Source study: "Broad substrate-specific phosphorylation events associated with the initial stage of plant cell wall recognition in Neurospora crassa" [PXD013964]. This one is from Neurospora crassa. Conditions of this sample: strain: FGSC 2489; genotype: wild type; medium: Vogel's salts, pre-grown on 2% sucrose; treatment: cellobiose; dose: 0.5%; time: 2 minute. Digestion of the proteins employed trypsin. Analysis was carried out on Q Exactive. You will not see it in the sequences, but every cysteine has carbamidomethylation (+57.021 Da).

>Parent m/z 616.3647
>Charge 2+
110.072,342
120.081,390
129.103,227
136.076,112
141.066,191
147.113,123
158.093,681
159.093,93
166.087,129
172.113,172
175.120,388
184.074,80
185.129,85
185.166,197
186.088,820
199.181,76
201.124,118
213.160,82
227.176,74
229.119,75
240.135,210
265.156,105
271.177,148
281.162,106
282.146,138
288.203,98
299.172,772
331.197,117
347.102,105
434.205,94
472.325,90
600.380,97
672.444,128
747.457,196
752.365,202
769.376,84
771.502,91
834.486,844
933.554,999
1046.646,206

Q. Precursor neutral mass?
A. Using (m/z − 1.00728) × 2, the mass is 1230.715 Da.

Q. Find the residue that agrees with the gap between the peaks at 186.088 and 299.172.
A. The separation is 113.084, consistent with leucine or isoleucine (L/I) at residue mass 113.084.

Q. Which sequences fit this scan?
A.
- NAIVSFQALIR (0.99)

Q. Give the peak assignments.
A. 175.120 is y1, 288.203 is y2, 472.325 is y4, 600.380 is y5, 747.457 is y6, 834.486 is y7, 933.554 is y8, 1046.646 is y9, 186.088 is b2, 299.172 is b3, 281.162 is b3-H2O, 282.146 is b3-NH3, 158.093 is a2, 271.177 is a3, 185.129 is int AI, 185.166 is int IV-CO, 199.181 is int LI-CO, 213.160 is int IV, 227.176 is int LI, 434.205 is int SFQA, 120.081 is imm. F